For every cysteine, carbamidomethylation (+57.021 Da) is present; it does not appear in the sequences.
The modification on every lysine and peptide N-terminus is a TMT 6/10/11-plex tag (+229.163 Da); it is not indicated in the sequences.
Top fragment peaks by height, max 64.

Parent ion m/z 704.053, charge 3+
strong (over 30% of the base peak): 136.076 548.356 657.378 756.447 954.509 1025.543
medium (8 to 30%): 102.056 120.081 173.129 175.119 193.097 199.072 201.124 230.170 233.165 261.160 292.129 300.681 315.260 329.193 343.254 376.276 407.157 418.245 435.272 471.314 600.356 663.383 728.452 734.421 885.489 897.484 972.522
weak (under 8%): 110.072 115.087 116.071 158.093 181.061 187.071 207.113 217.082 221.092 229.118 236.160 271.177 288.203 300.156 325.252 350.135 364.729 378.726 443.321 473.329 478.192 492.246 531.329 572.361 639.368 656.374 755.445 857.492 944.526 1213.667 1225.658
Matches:
#1 IQEGVESLAGYADIFLR - 0.99
Elemental formula: C93[13C]4H153N22[15N]O29
Calculated mass: 2109.1309 Da
Cleavages seen: 16 of 16
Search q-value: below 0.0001
From protein: Propionyl-CoA carboxylase beta chain, mitochondrial (Pccb, Q99MN9)
Residues: 168-184
Taxon: Mus musculus
Neutral mass: 2109.137 Da
Peak identities: 657.38 = b4, 954.51 = y8, 756.45 = b5, 548.36 = y4, 136.08 = Imm-Y, 1025.54 = y9, 175.12 = y1, 885.49 = b6, 972.52 = b7, 230.17 = tag ion, 471.31 = b2, 600.36 = b3, 343.25 = b1, 728.45 = a5, 734.42 = y6, 102.06 = Imm-E, 120.08 = Imm-F, 663.38 = y5, 199.07 = internal ES-H2O, 193.10 = internal GY-CO, 897.48 = y7, 418.25 = y3-NH3, 261.16 = internal IF, 407.16 = internal GYAD, 315.26 = a1, 201.12 = internal SL, 435.27 = y3, 173.13 = internal SL-CO, 292.13 = internal AGY, 233.17 = internal IF-CO, 271.18 = y2-NH3, 350.14 = internal YAD, 221.09 = internal GY, 229.12 = internal VE, 158.09 = y1-NH3, 288.20 = y2, 944.53 = a7, 857.49 = a6, 572.36 = a3, 300.16 = internal ADI, 217.08 = internal ES, 639.37 = b4-H2O, 1225.66 = y11, 187.07 = internal EG, 531.33 = y4-NH3, 1213.67 = b10, 443.32 = a2

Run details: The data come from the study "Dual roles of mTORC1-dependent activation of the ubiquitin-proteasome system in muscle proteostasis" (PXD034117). Sample: Mus musculus. Experimental condition: material: skeletal muscle. Cleaved with trypsin. Spectra from Q Exactive HF.